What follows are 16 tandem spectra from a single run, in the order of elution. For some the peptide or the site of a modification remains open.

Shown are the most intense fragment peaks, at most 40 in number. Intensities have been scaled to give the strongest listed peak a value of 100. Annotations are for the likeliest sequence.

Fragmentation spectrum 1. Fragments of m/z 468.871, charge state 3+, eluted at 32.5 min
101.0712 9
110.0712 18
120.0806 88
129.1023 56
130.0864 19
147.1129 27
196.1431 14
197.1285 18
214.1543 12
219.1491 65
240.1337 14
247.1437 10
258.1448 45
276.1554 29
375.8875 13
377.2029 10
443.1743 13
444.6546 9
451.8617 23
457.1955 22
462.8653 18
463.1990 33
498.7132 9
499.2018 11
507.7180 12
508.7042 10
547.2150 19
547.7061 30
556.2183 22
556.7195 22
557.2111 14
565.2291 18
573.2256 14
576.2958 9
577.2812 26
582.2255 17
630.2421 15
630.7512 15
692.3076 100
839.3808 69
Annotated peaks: 101.07 is a1, 120.08 is immonium F, 129.10 is y1-H2O, 130.09 is y1-NH3, 147.11 is y1, 214.15 is a2, 258.14 is y2-H2O, 276.16 is y2, 462.87 is p-H2O 3+, 463.20 is p-NH3 3+, 498.71 is b9-H2O 2+, 499.20 is b9-NH3 2+, 507.72 is b9 2+, 508.70 is y9 2+, 556.22 is b10-H2O 2+, 556.72 is b10-NH3 2+, 565.23 is b10 2+, 573.23 is y10-H2O 2+, 576.30 is y5, 582.23 is y10 2+
Ranked matches:
#1 QLFGESEGKDEK + a calcium ion in place of two protons (+37.947 Da) (site open): 0.90

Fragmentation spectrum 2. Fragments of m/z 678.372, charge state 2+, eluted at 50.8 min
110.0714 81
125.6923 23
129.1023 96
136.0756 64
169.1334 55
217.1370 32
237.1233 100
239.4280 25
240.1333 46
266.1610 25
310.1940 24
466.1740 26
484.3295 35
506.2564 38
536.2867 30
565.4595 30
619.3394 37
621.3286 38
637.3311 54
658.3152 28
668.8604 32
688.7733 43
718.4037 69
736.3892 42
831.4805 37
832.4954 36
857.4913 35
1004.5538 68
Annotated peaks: 110.07 is immonium H, 129.10 is y1-H2O, 506.26 is y5, 619.34 is y6, 621.33 is y12 2+, 637.33 is b6, 668.86 is p-H2O 2+, 718.40 is y7, 736.39 is b7, 831.48 is y8
Ranked matches:
#1 LSADHLVITNGSK as its M+1 isotope: 0.90
Matched intensity: 42%

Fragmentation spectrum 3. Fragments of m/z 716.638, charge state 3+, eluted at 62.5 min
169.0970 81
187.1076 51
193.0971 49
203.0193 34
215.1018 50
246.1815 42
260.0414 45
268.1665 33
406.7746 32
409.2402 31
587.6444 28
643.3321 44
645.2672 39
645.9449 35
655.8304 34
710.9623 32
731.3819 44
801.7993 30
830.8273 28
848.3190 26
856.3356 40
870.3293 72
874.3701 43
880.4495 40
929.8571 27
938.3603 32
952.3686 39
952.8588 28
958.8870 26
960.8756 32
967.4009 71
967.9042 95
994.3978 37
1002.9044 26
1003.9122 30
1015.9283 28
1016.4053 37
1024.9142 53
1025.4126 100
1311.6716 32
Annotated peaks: 187.11 is a2, 215.10 is b2, 246.18 is y2, 268.17 is internal IGP, 409.24 is y3, 645.27 is y18 3+, 710.96 is p-NH3 3+, 731.38 is y7, 870.33 is b17 2+, 874.37 is y16 2+, 958.89 is y18-NH3 2+, 967.40 is y18 2+, 967.90 is y18 2+ 13C, 1016.41 is y19-NH3 2+, 1024.91 is y19 2+, 1025.41 is y19 2+ 13C
Ranked matches:
#1 VDGEAC[Carbamidomethyl]TTYIGPDGAGHYVK and a calcium ion in place of two protons (+37.947 Da), position not fixed by the fragments: 0.40

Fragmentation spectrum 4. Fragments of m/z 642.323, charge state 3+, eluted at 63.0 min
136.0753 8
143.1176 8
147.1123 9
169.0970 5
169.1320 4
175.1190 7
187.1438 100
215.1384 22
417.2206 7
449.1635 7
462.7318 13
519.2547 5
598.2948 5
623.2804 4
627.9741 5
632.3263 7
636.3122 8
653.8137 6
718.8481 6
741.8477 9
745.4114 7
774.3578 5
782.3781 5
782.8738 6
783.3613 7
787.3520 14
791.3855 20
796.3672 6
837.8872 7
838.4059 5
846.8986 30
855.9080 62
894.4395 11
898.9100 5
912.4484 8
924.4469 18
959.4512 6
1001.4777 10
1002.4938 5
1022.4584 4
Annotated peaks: no ion series assigned
Ranked matches: unknown

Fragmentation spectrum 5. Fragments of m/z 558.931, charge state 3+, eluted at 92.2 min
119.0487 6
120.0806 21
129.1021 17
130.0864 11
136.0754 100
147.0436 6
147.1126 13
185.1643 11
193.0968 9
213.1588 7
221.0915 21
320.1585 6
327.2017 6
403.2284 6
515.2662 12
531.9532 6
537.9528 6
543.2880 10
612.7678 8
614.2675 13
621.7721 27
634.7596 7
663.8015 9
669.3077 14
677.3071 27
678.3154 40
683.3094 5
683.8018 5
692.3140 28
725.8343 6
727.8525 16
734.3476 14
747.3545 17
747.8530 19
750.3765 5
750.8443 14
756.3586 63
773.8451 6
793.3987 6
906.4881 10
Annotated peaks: 120.08 is immonium F, 129.10 is y1-H2O, 130.09 is y1-NH3, 136.08 is immonium Y, 147.11 is y1, 185.16 is internal VI-CO, 193.10 is a2, 213.16 is internal VI, 221.09 is b2, 320.16 is b3, 327.20 is internal GVIG, 612.77 is y12-H2O 2+, 621.77 is y12 2+, 669.31 is y13-H2O 2+, 678.32 is y13 2+, 727.85 is y14 2+, 747.35 is y15-H2O 2+, 747.85 is y15-NH3 2+, 756.36 is y15 2+
Ranked matches:
#1 YGVIGQETNGPGGLFK with a calcium ion in place of two protons (+37.947 Da) (unlocalised): 0.40

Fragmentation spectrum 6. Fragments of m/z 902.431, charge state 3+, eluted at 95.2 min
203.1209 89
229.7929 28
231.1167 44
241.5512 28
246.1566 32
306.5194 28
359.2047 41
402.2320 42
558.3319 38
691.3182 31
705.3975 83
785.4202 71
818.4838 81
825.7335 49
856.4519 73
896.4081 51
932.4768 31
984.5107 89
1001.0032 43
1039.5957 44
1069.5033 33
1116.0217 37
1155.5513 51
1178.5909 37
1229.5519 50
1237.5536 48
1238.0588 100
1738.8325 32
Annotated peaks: 203.12 is a2, 231.12 is b2, 402.23 is y4, 558.33 is y5, 705.40 is y6, 818.48 is y7, 896.41 is p-H2O 3+, 932.48 is y16 2+, 1001.00 is y17 2+, 1178.59 is y10, 1229.55 is y21-NH3 2+, 1238.06 is y21 2+
Ranked matches:
#1 MVGWC[Carbamidomethyl]AHVLEQSEN[Deamidated]NMIFRPSAK: 0.45
#2 MVGWC[Carbamidomethyl]AHVLEQSENN[Deamidated]MIFRPSAK: 0.25
#3 MVGWC[Carbamidomethyl]AHVLEQSENNMIFRPSAK as its M+1 isotope: 0.15
Either deamidation, or the instrument picked a heavier isotope.

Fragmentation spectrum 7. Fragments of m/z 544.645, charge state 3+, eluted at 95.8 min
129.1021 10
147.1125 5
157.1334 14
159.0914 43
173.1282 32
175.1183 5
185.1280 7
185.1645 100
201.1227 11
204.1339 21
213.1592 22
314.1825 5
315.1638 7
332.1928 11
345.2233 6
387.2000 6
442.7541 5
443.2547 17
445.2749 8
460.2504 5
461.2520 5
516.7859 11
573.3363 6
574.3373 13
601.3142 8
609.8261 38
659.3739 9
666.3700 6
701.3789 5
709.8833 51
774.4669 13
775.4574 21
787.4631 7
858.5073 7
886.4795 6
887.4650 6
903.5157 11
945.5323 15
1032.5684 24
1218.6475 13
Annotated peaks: 129.10 is y1-H2O, 147.11 is y1, 159.09 is immonium W, 173.13 is internal IS-CO, 185.16 is a2, 201.12 is internal IS, 204.13 is y2, 213.16 is b2, 314.18 is y3-H2O, 315.16 is y3-NH3, 332.19 is y3, 387.20 is internal SIW, 445.27 is y4, 516.79 is y10 2+, 601.31 is y11-NH3 2+, 609.83 is y11 2+, 659.37 is y6, 666.37 is y12 2+, 701.38 is y13-NH3 2+, 709.88 is y13 2+, 787.46 is y7, 858.51 is y8, 945.53 is y9, 1032.57 is y10, 1218.65 is y11
Ranked matches:
#1 VISIWSSAKDVIQGK as its M+1 isotope: 0.99
Matched intensity: 77%

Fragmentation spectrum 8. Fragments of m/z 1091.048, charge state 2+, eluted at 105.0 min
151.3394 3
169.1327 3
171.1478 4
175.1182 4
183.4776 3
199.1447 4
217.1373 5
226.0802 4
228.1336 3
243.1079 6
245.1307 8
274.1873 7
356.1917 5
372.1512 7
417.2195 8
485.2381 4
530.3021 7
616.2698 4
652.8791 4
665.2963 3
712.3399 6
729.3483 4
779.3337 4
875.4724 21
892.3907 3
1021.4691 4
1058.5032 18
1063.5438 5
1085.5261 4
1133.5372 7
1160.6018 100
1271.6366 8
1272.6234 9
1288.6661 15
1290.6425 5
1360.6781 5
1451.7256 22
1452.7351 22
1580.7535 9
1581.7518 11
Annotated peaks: 175.12 is y1, 217.14 is a2, 228.13 is internal IN, 243.11 is internal NQ, 245.13 is b2, 356.19 is internal INQ, 372.15 is internal NQE, 417.22 is y4, 530.30 is y5, 712.34 is b6-NH3, 729.35 is b6, 875.47 is y8, 1063.54 is y10, 1160.60 is y11, 1271.64 is y12-NH3, 1288.67 is y12, 1451.73 is y13, 1452.74 is y13 13C, 1580.75 is y14, 1581.75 is y14 13C
Ranked matches:
#1 LMINQEYQPSTPTFLNAGR as its M+1 isotope: 0.98
Matched intensity: 73%

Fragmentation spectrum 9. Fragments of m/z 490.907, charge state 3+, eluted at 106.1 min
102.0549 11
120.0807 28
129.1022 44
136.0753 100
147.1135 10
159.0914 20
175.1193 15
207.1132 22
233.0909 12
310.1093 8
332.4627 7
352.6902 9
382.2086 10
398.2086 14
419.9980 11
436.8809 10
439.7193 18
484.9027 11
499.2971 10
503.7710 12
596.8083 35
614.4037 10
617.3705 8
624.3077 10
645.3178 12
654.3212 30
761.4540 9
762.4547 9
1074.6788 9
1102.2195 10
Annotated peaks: 136.08 is immonium Y, 159.09 is immonium W, 175.12 is y1, 398.21 is y9 3+, 439.72 is y7 2+, 484.90 is p-H2O 3+, 499.30 is y4, 503.77 is y8 2+, 596.81 is y9 2+, 645.32 is y10-H2O 2+, 654.32 is y10 2+
Ranked matches:
#1 YDWKDILPQVR and a calcium ion in place of two protons (+37.947 Da), position not fixed by the fragments: 0.90

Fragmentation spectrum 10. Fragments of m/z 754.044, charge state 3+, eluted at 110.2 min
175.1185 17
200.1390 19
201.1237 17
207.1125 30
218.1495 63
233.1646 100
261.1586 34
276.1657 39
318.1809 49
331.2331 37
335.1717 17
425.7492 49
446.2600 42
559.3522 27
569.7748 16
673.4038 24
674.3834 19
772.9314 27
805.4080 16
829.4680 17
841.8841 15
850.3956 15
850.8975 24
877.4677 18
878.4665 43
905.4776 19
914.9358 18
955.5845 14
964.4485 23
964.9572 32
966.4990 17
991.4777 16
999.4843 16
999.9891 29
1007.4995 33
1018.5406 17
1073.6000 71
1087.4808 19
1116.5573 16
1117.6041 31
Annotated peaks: 200.14 is y2-H2O, 201.12 is y2-NH3, 218.15 is y2, 233.16 is a2, 261.16 is b2, 318.18 is b3, 331.23 is y3, 446.26 is y4, 559.35 is b5, 673.40 is b6, 878.47 is y8, 991.48 is y19-H2O 2+, 1007.50 is y9
Ranked matches:
#1 LFGLKNPSSGDIEGFDIDIAK with an aluminium ion in place of three protons (+23.958 Da); the site is not settled: 0.90

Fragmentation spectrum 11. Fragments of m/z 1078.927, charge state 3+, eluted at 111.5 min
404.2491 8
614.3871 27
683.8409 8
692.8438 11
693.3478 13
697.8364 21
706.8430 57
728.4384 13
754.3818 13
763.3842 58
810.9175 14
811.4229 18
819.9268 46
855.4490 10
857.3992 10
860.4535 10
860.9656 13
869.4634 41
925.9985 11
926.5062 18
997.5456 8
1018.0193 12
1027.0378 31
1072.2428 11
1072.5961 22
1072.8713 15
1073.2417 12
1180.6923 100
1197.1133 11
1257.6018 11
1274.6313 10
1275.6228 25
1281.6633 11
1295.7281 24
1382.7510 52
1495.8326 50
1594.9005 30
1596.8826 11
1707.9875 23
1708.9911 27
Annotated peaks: 404.25 is y3, 614.39 is y5, 697.84 is b13-H2O 2+, 706.84 is b13 2+, 754.38 is b14-H2O 2+, 763.38 is b14 2+, 810.92 is b15-H2O 2+, 811.42 is b15-H2O 2+ 13C, 819.93 is b15 2+, 857.40 is b8, 860.45 is b16-H2O 2+, 869.46 is b16 2+, 926.00 is b17 2+, 926.51 is b17 2+ 13C, 997.55 is y27 3+, 1018.02 is b19-H2O 2+, 1027.04 is b19 2+, 1072.24 is p-H2O 3+, 1180.69 is y10, 1257.60 is b12-H2O, 1275.62 is b12, 1295.73 is y11, 1382.75 is y12, 1495.83 is y13, 1594.90 is y14, 1707.99 is y15, 1708.99 is y15 13C
Ranked matches:
#1 ELGQDKADIFSAHLLVLSDPELLNPIKEK as its M+2 isotope: 0.90
Matched intensity: 83%

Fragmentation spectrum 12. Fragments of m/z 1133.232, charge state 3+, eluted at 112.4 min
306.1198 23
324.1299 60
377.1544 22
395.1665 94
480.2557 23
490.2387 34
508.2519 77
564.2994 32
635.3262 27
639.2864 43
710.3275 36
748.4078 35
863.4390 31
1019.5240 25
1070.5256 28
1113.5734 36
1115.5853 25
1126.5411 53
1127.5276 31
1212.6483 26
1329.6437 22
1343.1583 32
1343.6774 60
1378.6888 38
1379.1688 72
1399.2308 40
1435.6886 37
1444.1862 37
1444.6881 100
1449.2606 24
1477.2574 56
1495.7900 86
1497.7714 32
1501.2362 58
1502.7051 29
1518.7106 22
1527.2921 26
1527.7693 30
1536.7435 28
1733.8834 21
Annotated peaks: 306.12 is b3-H2O, 324.13 is b3, 377.15 is b4-H2O, 395.17 is b4, 480.26 is y10-NH3 2+, 490.24 is b5-H2O, 508.25 is b5, 564.30 is y6, 635.33 is y7, 639.29 is b6, 710.33 is b7, 748.41 is y8, 863.44 is y9, 1113.57 is y11, 1126.54 is p-NH3 3+, 1212.65 is y12, 1343.16 is y25 2+, 1378.69 is y26 2+, 1435.69 is b27-H2O 2+, 1444.19 is y27 2+, 1444.69 is b27 2+, 1495.79 is y14, 1527.29 is y29-H2O 2+, 1527.77 is y29-NH3 2+, 1733.88 is y16
Ranked matches:
#1 EGHAIMAGTFIGEFAEHTPWVHLDIAGTATSK as its M+3 isotope: 0.90
Matched intensity: 66%

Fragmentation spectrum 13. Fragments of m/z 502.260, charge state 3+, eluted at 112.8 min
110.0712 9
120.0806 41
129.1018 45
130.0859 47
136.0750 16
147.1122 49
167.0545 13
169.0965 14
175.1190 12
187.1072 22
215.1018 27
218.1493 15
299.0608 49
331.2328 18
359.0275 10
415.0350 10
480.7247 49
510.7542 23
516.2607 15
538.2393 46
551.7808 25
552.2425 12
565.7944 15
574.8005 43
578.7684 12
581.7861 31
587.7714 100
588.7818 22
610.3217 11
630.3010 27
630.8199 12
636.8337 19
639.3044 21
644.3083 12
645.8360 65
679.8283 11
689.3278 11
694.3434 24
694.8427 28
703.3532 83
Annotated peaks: 129.10 is y1-H2O, 130.09 is y1-NH3, 147.11 is y1, 169.10 is internal AP, 187.11 is a2, 215.10 is b2, 218.15 is y2, 331.23 is y3, 565.79 is y11-H2O 2+, 574.80 is y11 2+, 610.32 is y12 2+, 636.83 is y13-H2O 2+, 645.84 is y13 2+, 694.34 is y14-H2O 2+, 694.84 is y14-NH3 2+, 703.35 is y14 2+
Ranked matches:
#1 VDAAPAIQAALDLAK plus a calcium ion in place of two protons (+37.947 Da), site not determined: 0.90

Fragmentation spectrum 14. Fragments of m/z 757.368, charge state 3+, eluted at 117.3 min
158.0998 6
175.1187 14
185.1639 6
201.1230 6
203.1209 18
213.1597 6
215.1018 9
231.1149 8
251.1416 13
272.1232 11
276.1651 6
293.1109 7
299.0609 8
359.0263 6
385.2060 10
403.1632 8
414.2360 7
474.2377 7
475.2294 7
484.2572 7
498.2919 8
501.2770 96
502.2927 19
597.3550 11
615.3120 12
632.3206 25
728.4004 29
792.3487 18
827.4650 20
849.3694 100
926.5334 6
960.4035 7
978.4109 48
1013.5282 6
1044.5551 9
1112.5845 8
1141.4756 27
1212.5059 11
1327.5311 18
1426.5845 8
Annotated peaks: 175.12 is y1, 185.16 is internal VL-CO, 213.16 is internal VL, 215.10 is internal VD, 251.14 is y4 2+, 272.12 is internal VDG, 276.17 is y2, 293.11 is internal YE, 385.21 is internal DGVL, 484.26 is y4-NH3, 501.28 is y4, 632.32 is y5, 792.35 is y6, 849.37 is y7, 960.40 is y8-H2O, 978.41 is y8, 1141.48 is y9, 1212.51 is y10, 1327.53 is y11
Ranked matches:
#1 M[Oxidation]VDGVLLVVDAYEGC[Carbamidomethyl]MPQTR as its M+1 isotope: 0.90
Matched intensity: 67%

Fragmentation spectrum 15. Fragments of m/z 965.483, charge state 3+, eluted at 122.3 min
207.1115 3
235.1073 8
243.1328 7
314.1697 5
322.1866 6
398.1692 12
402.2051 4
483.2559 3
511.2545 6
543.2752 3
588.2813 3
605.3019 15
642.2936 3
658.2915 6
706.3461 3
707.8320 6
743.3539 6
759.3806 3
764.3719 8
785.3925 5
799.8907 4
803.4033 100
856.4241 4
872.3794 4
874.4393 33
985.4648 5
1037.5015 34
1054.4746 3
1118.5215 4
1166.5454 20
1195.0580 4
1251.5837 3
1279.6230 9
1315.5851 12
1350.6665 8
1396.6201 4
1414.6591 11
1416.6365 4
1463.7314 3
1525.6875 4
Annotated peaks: 207.11 is a2, 235.11 is b2, 243.13 is internal EL, 314.17 is internal ALE, 322.19 is y2, 398.17 is b3, 402.21 is y7 2+, 483.26 is a4, 511.25 is b4, 588.28 is y5-NH3, 605.30 is y5, 658.29 is b5, 706.35 is y6, 785.39 is y7-H2O, 803.40 is y7, 856.42 is y8-H2O, 874.44 is y8, 1037.50 is y9, 1166.55 is y10, 1279.62 is y11, 1350.67 is y12
Ranked matches:
#1 YAYIM[Oxidation]TELSNEVIALEYAPTPGEFR as its M+1 isotope: 0.85
#2 YAYIM[Oxidation]TELSN[Deamidated]EVIALEYAPTPGEFR: 0.05
Either deamidation, or the instrument picked a heavier isotope.
Matched intensity: 76%

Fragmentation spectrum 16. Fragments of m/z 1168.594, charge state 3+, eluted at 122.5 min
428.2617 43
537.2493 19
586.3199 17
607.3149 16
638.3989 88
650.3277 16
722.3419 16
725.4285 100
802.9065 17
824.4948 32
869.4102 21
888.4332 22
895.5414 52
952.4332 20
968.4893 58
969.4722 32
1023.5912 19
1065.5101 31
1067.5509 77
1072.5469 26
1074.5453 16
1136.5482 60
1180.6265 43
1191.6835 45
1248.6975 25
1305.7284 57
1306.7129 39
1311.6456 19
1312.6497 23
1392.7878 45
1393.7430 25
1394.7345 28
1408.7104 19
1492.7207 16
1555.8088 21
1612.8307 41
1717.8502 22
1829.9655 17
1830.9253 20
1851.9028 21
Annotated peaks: 428.26 is y4, 607.31 is b6, 638.40 is y6, 722.34 is b7, 725.43 is y7, 824.49 is y8, 869.41 is b8, 895.54 is y9, 968.49 is b9, 1023.59 is y10, 1067.55 is b10, 1180.63 is b11, 1191.68 is y12, 1248.70 is y13, 1305.73 is y14, 1394.73 is b13-H2O, 1555.81 is y16, 1612.83 is y17
Ranked matches:
#1 AHGEIVDFVVIMTYEWGYSGGPAQAVSPIGPVR as its M+1 isotope: 0.99
Matched intensity: 59%

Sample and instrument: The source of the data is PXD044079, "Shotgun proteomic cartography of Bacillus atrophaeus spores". Organism(s): Bacillus atrophaeus ATCC 9372. Spore proteins briefly migrated on SDS-PAGE, excised as a single band, trypsin digested, and analysed by LC-MS/MS on a Q Exactive HF. Experimental condition: strain: ATCC 9372; material: spores; extract: SDS-PAGE single band, trypsin digest. Proteolysis was carried out with trypsin. The mass spectrometer was Q Exactive HF.